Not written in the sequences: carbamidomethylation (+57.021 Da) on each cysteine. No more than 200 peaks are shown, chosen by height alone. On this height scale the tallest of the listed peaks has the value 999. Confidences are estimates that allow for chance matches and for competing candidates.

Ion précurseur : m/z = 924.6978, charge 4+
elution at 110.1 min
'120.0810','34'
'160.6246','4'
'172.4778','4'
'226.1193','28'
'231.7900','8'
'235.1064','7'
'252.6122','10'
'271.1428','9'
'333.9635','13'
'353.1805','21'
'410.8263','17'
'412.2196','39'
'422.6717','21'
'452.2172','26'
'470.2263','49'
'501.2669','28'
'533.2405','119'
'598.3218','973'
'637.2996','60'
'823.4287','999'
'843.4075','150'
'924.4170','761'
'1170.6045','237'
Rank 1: TGDAGPVGP(ox)P(ox)GPP(ox)GPPGPPGPPSAGFDFSFLPQPPQEK
Estimated confidence: 10%
Other contenders: TGDAGPVGP(ox)P(ox)GPPGPP(ox)GPPGPPSAGFDFSFLPQPPQEK - 10%; TGDAGPVGP(ox)P(ox)GPPGPPGPP(ox)GPPSAGFDFSFLPQPPQEK - 10%
The doubt is over which residue is modified.
Measured neutral mass: 3694.762 Da
Annotated peaks under the best match: 501.27 y4, 598.32 y5, 823.43 y7, 412.22 y7++, 1170.60 y10, 637.30 b8-H2O, 226.12 int PQ, 235.11 int FS, 353.18 int PPSA, 452.22 int PPQE, 120.08 Imm-F

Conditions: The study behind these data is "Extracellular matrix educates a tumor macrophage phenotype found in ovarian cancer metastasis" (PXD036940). The sample was taken from Homo sapiens. Sample conditions: clinical group: ovarian cancer metastasis; extract: ECM enrichment, urea solubilization, trypsin digest. The proteins had been digested by trypsin. Acquired on Q Exactive.